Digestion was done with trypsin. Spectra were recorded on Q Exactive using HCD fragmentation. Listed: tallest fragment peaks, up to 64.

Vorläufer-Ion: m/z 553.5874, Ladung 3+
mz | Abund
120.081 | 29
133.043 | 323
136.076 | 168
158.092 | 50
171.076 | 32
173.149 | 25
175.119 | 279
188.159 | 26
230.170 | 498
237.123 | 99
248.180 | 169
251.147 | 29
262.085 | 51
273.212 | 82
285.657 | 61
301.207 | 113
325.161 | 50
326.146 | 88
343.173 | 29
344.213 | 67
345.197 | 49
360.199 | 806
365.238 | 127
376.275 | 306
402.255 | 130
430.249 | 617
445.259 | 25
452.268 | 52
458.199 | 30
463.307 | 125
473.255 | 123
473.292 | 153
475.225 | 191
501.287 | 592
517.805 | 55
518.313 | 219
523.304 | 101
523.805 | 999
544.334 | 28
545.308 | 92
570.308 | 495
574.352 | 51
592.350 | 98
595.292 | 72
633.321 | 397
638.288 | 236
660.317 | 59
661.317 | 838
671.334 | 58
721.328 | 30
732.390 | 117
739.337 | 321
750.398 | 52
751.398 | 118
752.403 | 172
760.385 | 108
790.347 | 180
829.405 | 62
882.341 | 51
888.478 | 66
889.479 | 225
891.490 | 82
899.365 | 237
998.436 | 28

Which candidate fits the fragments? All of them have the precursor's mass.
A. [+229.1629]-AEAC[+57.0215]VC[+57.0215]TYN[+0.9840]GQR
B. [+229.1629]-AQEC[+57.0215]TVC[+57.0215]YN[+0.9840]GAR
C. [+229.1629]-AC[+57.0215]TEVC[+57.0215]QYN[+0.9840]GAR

The answer is [+229.1629]-AEAC[+57.0215]VC[+57.0215]TYN[+0.9840]GQR, option A. A count of matched b and y ions gives 12 for A, 2 for B and 2 for C.

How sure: 99%
Peak labels:
mz,ion
175.119,y1
360.199,y3
475.225,y4
638.288,y5
739.337,y6
899.365,y7
998.436,y8
301.207,b1
430.249,b2
501.287,b3
661.317,b4
760.385,b5
158.092,y1-NH3
343.173,y3-NH3
458.199,y4-NH3
721.328,y6-H2O
882.341,y7-NH3
273.212,a1
402.255,a2
473.292,a3
633.321,a4
732.390,a5
262.085,internal C[+57.0215]T
133.043,Imm-C(cam)
136.076,Imm-Y
230.170,intact tag